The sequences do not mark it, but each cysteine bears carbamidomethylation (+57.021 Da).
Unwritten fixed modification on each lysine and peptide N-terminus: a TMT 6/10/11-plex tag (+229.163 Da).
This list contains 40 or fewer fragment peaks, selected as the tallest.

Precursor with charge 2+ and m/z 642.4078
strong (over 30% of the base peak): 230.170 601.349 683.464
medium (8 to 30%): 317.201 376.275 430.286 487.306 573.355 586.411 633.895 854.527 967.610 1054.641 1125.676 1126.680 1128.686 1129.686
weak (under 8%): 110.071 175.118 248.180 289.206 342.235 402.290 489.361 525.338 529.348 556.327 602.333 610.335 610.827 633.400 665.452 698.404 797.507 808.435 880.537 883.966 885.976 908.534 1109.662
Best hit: SLGNPPLK
P(correct): 99%
Also possible: n/a
Intensity explained: 75%; Bonds covered: 7 of 7; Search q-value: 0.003; Source protein: Peroxisomal bifunctional enzyme (EHHADH, A0ABI8A615); Position in protein: 786-793; Protein's organism: Felis catus; Termini: one end was not made by the enzyme
Fragment matches:
376.275: y1+
489.361: y2+
586.411: y3+
683.464: y4+
342.235: y4++
797.507: y5+
854.527: y6+
967.610: y7+
317.201: b1+
430.286: b2+
487.306: b3+
601.349: b4+
698.404: b5+
908.534: b7+
665.452: y4-H2O+
289.206: a1+
402.290: a2+
573.355: a4+
880.537: a7+
633.400: precursor-H2O++
633.895: precursor-NH3++
230.170: tag ion

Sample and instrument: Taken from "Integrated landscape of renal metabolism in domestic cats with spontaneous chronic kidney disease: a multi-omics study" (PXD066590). Origin (species): Felis catus. Conditions of this sample: material: kidney cortex. Protease for the digest: trypsin. Analysis was carried out on Orbitrap Fusion Lumos.